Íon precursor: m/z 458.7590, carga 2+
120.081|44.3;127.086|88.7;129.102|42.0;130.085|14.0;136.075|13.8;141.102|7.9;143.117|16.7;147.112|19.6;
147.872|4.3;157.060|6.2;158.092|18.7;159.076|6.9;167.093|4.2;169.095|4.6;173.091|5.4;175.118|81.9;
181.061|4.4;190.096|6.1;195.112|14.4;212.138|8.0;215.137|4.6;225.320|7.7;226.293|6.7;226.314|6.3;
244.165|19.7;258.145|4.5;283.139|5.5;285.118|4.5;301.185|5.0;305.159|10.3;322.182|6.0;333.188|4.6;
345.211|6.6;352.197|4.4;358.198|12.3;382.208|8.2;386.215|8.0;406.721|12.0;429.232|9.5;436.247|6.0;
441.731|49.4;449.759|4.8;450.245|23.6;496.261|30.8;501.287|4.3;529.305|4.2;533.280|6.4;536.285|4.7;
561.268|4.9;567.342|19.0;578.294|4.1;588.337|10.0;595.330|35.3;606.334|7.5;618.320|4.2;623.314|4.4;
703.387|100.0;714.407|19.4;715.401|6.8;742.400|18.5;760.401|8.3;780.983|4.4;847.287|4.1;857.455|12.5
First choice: (cam)-RPANVFR
Posterior probability: 80%
Observed mass: 915.503 Da
Fragment annotation:
imm. F 120.081
y1-NH3+ 158.092
y1+ 175.118
int(PAN) 283.139
y2-NH3+ 305.159
y6++ 352.197
int(PANV) 382.208
prec-NH3++ 450.245
b4+ 496.261
b5+ 595.330
y5+ 606.334
y6+ 703.387
a6+ 714.407
b6+ 742.400

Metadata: In terms of species, the sample is from Arabidopsis thaliana. Conditions of this sample: material: anthers; time: flower stage 12-15; extract: immunoprecipitate. The peptides come from proteins digested with trypsin. Acquired on LTQ with HCD.